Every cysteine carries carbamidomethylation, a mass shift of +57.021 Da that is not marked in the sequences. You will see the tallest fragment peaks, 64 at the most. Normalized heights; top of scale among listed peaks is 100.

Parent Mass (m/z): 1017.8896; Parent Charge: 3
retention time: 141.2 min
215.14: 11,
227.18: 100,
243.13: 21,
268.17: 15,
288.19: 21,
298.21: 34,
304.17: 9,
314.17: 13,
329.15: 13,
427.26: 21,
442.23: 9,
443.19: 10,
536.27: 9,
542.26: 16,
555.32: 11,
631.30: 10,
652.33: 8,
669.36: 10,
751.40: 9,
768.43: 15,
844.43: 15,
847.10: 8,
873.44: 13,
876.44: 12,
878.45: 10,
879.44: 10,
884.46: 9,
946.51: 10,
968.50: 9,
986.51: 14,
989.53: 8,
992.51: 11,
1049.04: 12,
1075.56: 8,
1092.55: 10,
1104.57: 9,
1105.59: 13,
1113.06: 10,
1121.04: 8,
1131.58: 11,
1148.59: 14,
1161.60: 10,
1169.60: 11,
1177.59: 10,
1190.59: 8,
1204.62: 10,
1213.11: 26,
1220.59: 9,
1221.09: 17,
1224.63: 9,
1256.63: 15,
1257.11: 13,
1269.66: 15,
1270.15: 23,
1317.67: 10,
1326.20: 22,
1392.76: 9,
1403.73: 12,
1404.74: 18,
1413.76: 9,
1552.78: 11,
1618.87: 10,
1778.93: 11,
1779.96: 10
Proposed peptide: ILAEQNVEAYQIGHIVKNESTAIELLGV (very likely, 90%)
Mods: none; Formula: C136H223N35O44; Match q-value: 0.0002; Observed mass: 3050.647 Da
Annotation: y3 = 288.19; b2 = 227.18; b3 = 298.21; b4 = 427.26; b5 = 555.32; b6 = 669.36; b7 = 768.43; b9 = 968.50; b10 = 1131.58; b16 = 1778.93; b19++ = 1075.56; b21++ = 1169.60; b24++ = 1326.20; y26-NH3++ = 1404.74; b6-NH3 = 652.33; b7-NH3 = 751.40; b8-H2O = 879.44; b24-NH3++ = 1317.67; int. LAE = 314.17; int. AEQ = 329.15; int. LAEQ = 442.23; int. AEQN = 443.19

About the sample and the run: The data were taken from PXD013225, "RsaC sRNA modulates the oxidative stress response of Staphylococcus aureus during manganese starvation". Species: Staphylococcus aureus. Sample details: material: cytoplasmic proteins; method: label-free nanoLC-MS/MS. Proteins were proteolysed with trypsin.